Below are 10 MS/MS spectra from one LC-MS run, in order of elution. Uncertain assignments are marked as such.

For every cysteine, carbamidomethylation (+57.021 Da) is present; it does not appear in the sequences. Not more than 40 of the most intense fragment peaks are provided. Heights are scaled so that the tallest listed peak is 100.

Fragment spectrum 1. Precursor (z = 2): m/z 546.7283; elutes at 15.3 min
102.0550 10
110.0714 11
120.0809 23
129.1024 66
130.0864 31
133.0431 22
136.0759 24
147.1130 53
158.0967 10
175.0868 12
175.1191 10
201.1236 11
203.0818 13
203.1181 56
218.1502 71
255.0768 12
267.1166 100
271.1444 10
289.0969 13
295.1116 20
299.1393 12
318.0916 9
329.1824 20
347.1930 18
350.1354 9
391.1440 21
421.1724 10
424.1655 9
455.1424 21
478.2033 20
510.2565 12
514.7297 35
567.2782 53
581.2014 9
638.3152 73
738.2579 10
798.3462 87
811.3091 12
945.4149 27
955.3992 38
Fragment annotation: {"imm(E)": 102.0550, "imm(F)": 120.0809, "y1-H2O": 129.1024, "y1-NH3": 130.0864, "imm(C(cam))": 133.0431, "imm(Y)": 136.0759, "y1": 147.1130, "y2-NH3": 201.1236, "y2": 218.1502, "a2": 267.1166, "CAG internal": 289.0969, "b2": 295.1116, "y3-H2O": 329.1824, "y3": 347.1930, "GYE internal": 350.1354, "b3-CH4SO": 391.1440, "AGYE internal": 421.1724, "b3": 455.1424, "y4": 510.2565, "parent-CH4SO^2+": 514.7297, "y5": 567.2782, "y6": 638.3152, "y7": 798.3462, "b7-CH4SO": 811.3091, "y8": 945.4149}
Possible identities:
  M[+15.9949]FCAGYEAK - very strong
Modified residues: oxidation on M1
Molecular formula: C47H69N11O15S2
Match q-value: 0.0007
Protein: Coagulation factor X (F10, O88947)
Location: 399-407
Order taken from the database: none

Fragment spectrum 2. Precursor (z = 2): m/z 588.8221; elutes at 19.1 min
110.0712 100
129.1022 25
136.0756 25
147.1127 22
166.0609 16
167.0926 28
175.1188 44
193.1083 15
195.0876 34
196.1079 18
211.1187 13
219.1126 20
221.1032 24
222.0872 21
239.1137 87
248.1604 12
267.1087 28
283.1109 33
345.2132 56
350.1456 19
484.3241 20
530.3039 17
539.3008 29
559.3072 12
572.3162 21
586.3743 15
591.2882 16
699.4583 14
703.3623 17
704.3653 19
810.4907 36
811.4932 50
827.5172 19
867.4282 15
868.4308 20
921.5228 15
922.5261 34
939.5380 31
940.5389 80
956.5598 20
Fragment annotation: {"imm(H)": 110.0712, "y1": 175.1188, "a2": 211.1187, "b2-H2O": 221.1032, "b2": 239.1137, "b3-H2O": 350.1456, "y4": 484.3241}
Possible identities:
  THEQ[-17.0265]LTPLVR - very weak

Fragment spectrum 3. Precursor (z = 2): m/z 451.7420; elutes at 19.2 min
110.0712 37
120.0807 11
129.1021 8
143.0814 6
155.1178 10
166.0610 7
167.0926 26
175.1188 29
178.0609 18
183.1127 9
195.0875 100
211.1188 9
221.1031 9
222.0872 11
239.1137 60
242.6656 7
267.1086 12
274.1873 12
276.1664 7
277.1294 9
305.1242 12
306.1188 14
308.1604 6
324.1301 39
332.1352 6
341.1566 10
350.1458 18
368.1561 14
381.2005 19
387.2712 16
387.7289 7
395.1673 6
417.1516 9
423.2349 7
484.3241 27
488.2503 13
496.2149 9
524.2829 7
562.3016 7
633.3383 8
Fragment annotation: {"y1-H2O": 129.1021, "a2": 155.1178, "b2": 183.1127, "y5": 562.3016, "y6": 633.3383}
Possible identities:
  [+26.0157]-VGSAMVNAK - weak

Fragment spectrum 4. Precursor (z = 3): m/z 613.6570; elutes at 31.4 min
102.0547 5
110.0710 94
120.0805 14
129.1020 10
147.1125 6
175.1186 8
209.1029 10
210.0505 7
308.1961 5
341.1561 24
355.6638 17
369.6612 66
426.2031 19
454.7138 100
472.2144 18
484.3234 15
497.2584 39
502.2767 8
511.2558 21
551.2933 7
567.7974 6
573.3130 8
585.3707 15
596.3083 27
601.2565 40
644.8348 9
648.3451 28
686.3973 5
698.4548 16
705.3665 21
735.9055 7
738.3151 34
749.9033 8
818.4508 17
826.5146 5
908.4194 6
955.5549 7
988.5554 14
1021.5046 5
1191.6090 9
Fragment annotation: {"imm(E)": 102.0547, "imm(H)": 110.0710, "HA internal": 209.1029, "PPI internal": 308.1961, "y3": 341.1561, "b6^2+": 369.6612, "b7^2+": 426.2031, "b8^2+": 454.7138, "b4": 472.2144, "b9^2+": 511.2558, "y5": 551.2933, "b10^2+": 567.7974, "b11^2+": 596.3083, "b5": 601.2565, "b12^2+": 644.8348, "y6": 648.3451, "y7": 705.3665, "b6": 738.3151, "b14^2+": 749.9033, "y8": 818.4508, "b8": 908.4194, "y10": 988.5554, "b9": 1021.5046, "b11": 1191.6090}
Possible identities:
  RAEDEHLGILGPPIHAN - very strong
Modified residues: none
Molecular formula: C80H127N25O25
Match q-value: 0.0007
Protein: Ceruloplasmin (Cp, Q61147)
Location: 794-810
Order taken from the database: R1-D4, P13-I14, H15-N17

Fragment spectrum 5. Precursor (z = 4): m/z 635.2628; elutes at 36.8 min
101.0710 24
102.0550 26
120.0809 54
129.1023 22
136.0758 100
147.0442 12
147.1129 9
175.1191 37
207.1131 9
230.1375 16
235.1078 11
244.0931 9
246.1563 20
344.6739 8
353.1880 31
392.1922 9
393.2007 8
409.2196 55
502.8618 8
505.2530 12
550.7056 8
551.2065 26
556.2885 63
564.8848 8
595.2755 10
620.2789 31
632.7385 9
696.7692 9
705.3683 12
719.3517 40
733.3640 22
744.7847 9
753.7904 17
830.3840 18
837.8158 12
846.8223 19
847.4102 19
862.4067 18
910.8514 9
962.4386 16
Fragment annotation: {"imm(Q)": 101.0710, "imm(F)": 120.0809, "imm(Y)": 136.0758, "y1": 175.1191, "a2": 207.1131, "b2": 235.1078, "DQ internal": 244.0931, "y2": 246.1563, "y3-NH3": 392.1922, "y3": 409.2196, "b9^2+": 550.7056, "y4": 556.2885, "b5": 620.2789, "a6": 705.3683, "y5": 719.3517, "b6": 733.3640, "y6-NH3": 830.3840, "y6": 847.4102, "y7": 962.4386}
Possible identities:
  AYRDNLEANYQNADQYFYAR plus an iron(III) ion in place of three protons (+52.911 Da), site not determined - strong
Protein: Serum amyloid A-4 protein (Saa4, P31532)
Location: 38-57

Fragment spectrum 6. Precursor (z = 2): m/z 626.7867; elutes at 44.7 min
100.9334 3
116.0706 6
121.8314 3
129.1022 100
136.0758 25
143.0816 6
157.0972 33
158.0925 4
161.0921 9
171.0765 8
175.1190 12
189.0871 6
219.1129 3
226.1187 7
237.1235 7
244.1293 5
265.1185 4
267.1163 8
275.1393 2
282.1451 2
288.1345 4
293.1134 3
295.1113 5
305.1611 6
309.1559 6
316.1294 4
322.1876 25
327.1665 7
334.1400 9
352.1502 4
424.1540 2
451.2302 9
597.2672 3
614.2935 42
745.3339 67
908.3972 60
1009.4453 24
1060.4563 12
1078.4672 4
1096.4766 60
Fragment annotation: {"a2": 129.1022, "imm(Y)": 136.0758, "b2": 157.0972, "y1-NH3": 158.0925, "ST-CO internal": 161.0921, "ST-H2O internal": 171.0765, "y1": 175.1190, "ST internal": 189.0871, "b3-H2O": 226.1187, "TY-CO internal": 237.1235, "b3": 244.1293, "TY internal": 265.1185, "YM-CO internal": 267.1163, "YE internal": 293.1134, "YM internal": 295.1113, "y2-NH3": 305.1611, "y2": 322.1876, "b4-H2O": 327.1665, "STY-H2O internal": 334.1400, "STY internal": 352.1502, "MYE internal": 424.1540, "y3": 451.2302, "y4-NH3": 597.2672, "y4": 614.2935, "y5": 745.3339, "y6": 908.3972, "y7": 1009.4453, "y8": 1096.4766}
Possible identities:
  GVSTYMYEFR - very strong
Modified residues: none
Molecular formula: C57H81N13O17S
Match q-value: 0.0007
Order taken from the database: G1-V2

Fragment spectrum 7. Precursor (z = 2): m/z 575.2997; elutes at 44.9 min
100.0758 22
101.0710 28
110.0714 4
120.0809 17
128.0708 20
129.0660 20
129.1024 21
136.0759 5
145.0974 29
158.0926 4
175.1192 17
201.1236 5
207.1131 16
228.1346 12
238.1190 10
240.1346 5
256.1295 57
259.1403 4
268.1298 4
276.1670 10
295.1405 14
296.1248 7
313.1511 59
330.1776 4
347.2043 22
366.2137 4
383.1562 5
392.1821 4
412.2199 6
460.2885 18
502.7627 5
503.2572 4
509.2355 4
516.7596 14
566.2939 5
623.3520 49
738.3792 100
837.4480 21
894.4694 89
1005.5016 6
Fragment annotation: {"a1": 100.0758, "imm(Q)": 101.0710, "b1": 128.0708, "imm(Y)": 136.0759, "y1-NH3": 158.0926, "y1": 175.1192, "a2": 228.1346, "b2-H2O": 238.1190, "b2": 256.1295, "y2-NH3": 259.1403, "y2": 276.1670, "b3-H2O": 295.1405, "b3-NH3": 296.1248, "b3": 313.1511, "y3-NH3": 330.1776, "y3": 347.2043, "DYL internal": 392.1821, "b4": 412.2199, "y4": 460.2885, "y9-H2O^2+": 502.7627, "y9-NH3^2+": 503.2572, "b5-H2O": 509.2355, "parent-H2O^2+": 566.2939, "y5": 623.3520, "y6": 738.3792, "y7": 837.4480, "y8": 894.4694, "y9-NH3": 1005.5016}
Possible identities:
  [+27.9949]-VQGVDYLATR - strong
Modified residues: formylation on the N-terminus
Molecular formula: C50H80N14O17
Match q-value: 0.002
Protein: Inter alpha-trypsin inhibitor, heavy chain 4 (Itih4, A6X935)
Location: 911-920
Order taken from the database: none

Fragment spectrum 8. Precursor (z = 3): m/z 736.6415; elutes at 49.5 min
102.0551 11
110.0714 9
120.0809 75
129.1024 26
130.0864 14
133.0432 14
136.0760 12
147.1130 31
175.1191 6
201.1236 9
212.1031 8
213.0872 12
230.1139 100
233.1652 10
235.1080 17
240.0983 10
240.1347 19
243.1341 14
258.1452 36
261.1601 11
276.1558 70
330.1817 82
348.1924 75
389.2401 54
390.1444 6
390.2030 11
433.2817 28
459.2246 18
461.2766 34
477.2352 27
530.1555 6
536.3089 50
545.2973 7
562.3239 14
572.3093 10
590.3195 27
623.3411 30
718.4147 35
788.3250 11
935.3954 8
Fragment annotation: {"imm(E)": 102.0551, "imm(F)": 120.0809, "imm(C(cam))": 133.0432, "imm(Y)": 136.0760, "y2-H2O": 212.1031, "y2-NH3": 213.0872, "y2": 230.1139, "y3": 390.1444, "b4-NH3": 530.1555, "b7": 788.3250, "b8": 935.3954}
Possible identities:
  QCEELGAFTESM[+15.9949]VVYGCPN as its M+1 isotope - weak

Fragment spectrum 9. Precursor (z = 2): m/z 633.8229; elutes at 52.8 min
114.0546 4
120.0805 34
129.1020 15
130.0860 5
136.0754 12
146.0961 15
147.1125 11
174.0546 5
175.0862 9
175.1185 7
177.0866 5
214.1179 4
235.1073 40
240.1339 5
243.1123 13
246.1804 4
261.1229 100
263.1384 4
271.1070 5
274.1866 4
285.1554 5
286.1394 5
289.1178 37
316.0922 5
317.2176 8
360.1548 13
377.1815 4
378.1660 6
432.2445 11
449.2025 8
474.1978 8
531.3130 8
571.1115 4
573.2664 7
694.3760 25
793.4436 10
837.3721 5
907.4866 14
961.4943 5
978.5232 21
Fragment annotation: {"a1": 114.0546, "imm(F)": 120.0805, "y1-H2O": 129.1020, "y1-NH3": 130.0860, "imm(Y)": 136.0754, "y1": 147.1125, "NV internal": 214.1179, "y2": 246.1804, "a2": 261.1229, "VY internal": 263.1384, "b2-H2O": 271.1070, "ANV internal": 285.1554, "VDA internal": 286.1394, "b2": 289.1178, "y3": 317.2176, "b3": 360.1548, "NVY internal": 377.1815, "YVD internal": 378.1660, "y4": 432.2445, "YVDA internal": 449.2025, "b4": 474.1978, "y5": 531.3130, "b5": 573.2664, "y6": 694.3760, "y7": 793.4436, "y8": 907.4866, "y9-NH3": 961.4943, "y9": 978.5232}
Possible identities:
  [+26.0157]-DFANVYVDAVK - moderate

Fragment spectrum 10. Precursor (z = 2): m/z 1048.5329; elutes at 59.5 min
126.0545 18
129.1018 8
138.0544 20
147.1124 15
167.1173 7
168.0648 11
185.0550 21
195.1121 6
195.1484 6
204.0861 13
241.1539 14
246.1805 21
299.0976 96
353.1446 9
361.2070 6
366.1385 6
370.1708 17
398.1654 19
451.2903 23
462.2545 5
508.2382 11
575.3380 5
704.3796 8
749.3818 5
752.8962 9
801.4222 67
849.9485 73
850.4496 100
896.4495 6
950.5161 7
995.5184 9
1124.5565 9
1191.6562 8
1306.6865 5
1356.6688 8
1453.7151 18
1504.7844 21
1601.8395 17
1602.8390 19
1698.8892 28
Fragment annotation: {"y1-H2O": 129.1018, "y1": 147.1124, "PP-CO internal": 167.1173, "b2": 185.0550, "PP internal": 195.1121, "y2": 246.1805, "b3": 299.0976, "y3": 361.2070, "a4": 370.1708, "b4": 398.1654, "y4": 462.2545, "PPPTD internal": 508.2382, "y5": 575.3380, "y6": 704.3796, "y13^2+": 752.8962, "y14^2+": 801.4222, "y15^2+": 849.9485, "y15^2+ 13C": 850.4496, "y8": 950.5161, "y10": 1191.6562, "y11": 1306.6865, "y13": 1504.7844, "y14": 1601.8395, "y14 13C": 1602.8390, "y15": 1698.8892}
Possible identities:
  SD[-18.0106]NVPPPTDLQFVELTDVK - weak
  S[-18.0106]DNVPPPTDLQFVELTDVK - very weak
The fragments leave the site open.
Protein: Fibronectin (Fn1, P11276)
Location: 903-921

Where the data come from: The sample was prepared from Mus musculus. The sample: material: blood plasma. The protein sample was treated with trypsin for digestion. Fragmented by HCD.